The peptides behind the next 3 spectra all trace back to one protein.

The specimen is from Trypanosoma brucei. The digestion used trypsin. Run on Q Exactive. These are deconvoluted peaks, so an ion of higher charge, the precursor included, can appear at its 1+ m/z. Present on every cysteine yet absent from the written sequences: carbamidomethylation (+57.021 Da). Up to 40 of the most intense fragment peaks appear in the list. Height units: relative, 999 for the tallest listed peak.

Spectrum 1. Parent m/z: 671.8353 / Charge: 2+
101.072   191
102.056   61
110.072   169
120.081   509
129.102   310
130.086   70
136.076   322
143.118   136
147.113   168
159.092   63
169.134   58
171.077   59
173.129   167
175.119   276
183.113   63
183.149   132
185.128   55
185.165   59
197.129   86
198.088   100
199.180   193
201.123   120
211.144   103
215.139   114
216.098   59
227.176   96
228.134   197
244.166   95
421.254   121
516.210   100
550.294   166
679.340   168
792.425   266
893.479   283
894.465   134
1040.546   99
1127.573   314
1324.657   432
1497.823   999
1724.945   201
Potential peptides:
  QSSFTLEEFVR (confident, 99%)
Annotation:
m/z 175.119: y1
m/z 421.254: y3
m/z 550.294: y4
m/z 679.340: y5
m/z 792.425: y6
m/z 893.479: y7
m/z 1040.546: y8
m/z 1127.573: y9
m/z 216.098: b2
m/z 198.088: b2-H2O
m/z 101.072: a1
m/z 102.056: Imm-E
m/z 120.081: Imm-F

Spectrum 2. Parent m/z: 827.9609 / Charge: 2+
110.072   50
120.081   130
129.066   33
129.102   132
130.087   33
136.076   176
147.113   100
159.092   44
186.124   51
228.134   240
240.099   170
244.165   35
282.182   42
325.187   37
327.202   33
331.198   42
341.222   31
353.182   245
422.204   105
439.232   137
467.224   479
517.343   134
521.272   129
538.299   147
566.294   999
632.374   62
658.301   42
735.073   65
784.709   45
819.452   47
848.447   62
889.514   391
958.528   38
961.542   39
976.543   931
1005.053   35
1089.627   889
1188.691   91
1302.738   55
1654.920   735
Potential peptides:
  [Gln->pyro-Glu]-QQLNVLSGTVDTLRK (confident, 99%)
Annotation:
m/z 147.113: y1
m/z 517.343: y4
m/z 632.374: y5
m/z 889.514: y8
m/z 976.543: y9
m/z 1089.627: y10
m/z 1188.691: y11
m/z 1302.738: y12
m/z 240.099: b2
m/z 353.182: b3
m/z 467.224: b4
m/z 566.294: b5
m/z 129.102: y1-H2O
m/z 130.087: y1-NH3
m/z 958.528: y9-H2O
m/z 325.187: a3
m/z 439.232: a4
m/z 538.299: a5
m/z 819.452: precursor-NH3++
m/z 1654.920: precursor
m/z 228.134: internal LN
m/z 327.202: internal LNV

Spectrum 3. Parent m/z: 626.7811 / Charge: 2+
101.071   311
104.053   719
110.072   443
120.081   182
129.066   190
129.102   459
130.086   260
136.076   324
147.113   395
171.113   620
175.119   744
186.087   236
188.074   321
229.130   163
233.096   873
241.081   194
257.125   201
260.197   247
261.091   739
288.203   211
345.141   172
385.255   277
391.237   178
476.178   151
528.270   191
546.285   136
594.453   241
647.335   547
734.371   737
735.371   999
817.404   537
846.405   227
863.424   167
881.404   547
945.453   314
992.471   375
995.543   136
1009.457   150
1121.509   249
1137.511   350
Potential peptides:
  MEEQSQEMIK (confident, 99%)
Annotation:
m/z 147.113: y1
m/z 260.197: y2
m/z 391.237: y3
m/z 735.371: y6
m/z 863.424: y7
m/z 992.471: y8
m/z 1121.509: y9
m/z 261.091: b2
m/z 129.102: y1-H2O
m/z 130.086: y1-NH3
m/z 846.405: y7-NH3
m/z 233.096: a2
m/z 345.141: internal EQS
m/z 476.178: internal SQEM
m/z 101.071: Imm-Q
m/z 104.053: Imm-M

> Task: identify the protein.
Intraflagellar transport protein-like protein (Tb07.28B13.700, Q57WF2).

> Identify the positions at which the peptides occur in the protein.
MEEQSQEMIK (458-467), QQLNVLSGTVDTLRK (501-515), QSSFTLEEFVR (538-548).

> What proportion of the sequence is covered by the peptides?
A total of 36 of 596 residues (6%).